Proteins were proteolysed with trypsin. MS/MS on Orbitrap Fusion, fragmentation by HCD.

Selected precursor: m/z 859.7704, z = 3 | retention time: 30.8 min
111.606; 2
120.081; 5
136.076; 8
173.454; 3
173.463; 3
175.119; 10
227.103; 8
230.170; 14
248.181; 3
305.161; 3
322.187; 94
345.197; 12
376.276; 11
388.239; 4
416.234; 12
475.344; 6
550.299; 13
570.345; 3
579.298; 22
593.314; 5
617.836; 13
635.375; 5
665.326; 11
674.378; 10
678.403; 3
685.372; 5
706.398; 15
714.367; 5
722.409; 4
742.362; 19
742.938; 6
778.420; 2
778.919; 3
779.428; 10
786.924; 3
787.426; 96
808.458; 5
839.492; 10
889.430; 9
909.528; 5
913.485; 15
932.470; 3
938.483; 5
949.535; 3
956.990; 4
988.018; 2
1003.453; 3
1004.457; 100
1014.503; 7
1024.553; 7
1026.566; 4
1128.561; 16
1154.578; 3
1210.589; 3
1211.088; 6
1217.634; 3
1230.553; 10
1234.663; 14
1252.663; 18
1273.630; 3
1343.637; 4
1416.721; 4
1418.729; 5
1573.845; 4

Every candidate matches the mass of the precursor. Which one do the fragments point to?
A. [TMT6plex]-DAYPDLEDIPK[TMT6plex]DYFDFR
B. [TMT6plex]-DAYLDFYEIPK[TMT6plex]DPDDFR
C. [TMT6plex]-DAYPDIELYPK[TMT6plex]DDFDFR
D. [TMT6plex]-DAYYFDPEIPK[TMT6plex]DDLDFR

The answer is [TMT6plex]-DAYYFDPEIPK[TMT6plex]DDLDFR, option D.

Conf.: very high
Peak labels:
120.081: imm(F)
136.076: imm(Y)
175.119: y1
227.103: internal PE
230.170: cleaved tag
305.161: y2-NH3
322.187: y2
345.197: b1
388.239: a2
416.234: b2
550.299: y4
570.345: internal PK[TMT6plex]D
579.298: b3
617.836: y8^2+
665.326: y5
674.378: y9^2+
685.372: internal PK[TMT6plex]DD
714.367: a4
742.362: b4
778.420: y11-H2O^2+
778.919: y11-NH3^2+
787.426: y11^2+
889.430: b5
909.528: internal PEIPK[TMT6plex]D
913.485: internal PK[TMT6plex]DDLD
956.990: b12^2+
1004.457: b6
1014.503: b13^2+
1128.561: b15^2+
1217.634: y8-NH3
1230.553: b8
1234.663: y8
1343.637: b9
1573.845: y11
Probable co-eluting peptide: [TMT6plex]-EFSLPPC[Carbamidomethyl]VDEK[TMT6plex]DVTYSYGLGSC[Carbamidomethyl]VK[TMT6plex], charge 4, m/z 860.20; its peaks: y1 376.276, y2 475.344, b3 593.314, y3 635.375, b4 706.398, y4 722.409, y5 779.428, y7 949.535